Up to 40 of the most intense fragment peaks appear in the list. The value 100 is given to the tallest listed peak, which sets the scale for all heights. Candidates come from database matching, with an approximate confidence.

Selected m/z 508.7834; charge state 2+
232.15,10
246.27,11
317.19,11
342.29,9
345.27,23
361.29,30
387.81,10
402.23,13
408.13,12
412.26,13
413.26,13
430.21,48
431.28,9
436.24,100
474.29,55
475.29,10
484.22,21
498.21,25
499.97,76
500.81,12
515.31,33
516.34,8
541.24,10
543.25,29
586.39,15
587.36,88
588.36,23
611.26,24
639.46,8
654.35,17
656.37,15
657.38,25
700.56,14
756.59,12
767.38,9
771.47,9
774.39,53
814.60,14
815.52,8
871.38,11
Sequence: DSNLILDVK
Chance of being right: 99%
Molecular formula: C44H77N11O16
Calculated monoisotopic mass: 1015.5550 Da
Mass error: -2.7 ppm
Bonds covered: 6 of 8
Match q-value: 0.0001
Neutral mass: 1015.552 Da
Matched peaks: 246.27 = y2; 317.19 = b3; 361.29 = y3; 402.23 = a4; 412.26 = b4-18; 413.26 = b4-17; 430.21 = b4; 431.28 = b4+i; 474.29 = y4; 475.29 = y4+i; 499.97 = prec-18(2+); 543.25 = b5; 587.36 = y5; 588.36 = y5+i; 639.46 = b6-17; 656.37 = b6; 700.56 = y6; 771.47 = b7; 814.60 = y7; 815.52 = y7+i

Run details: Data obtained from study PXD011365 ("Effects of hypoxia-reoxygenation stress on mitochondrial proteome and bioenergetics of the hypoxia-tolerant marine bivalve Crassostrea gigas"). Sample: Magallana gigas. Experimental condition: material: gill mitochondria; extract: phosphoprotein-enriched mitochondrial proteins. Peptides were produced with trypsin as the protease. Fragments were measured at unit resolution, so match them within 0.5 m/z.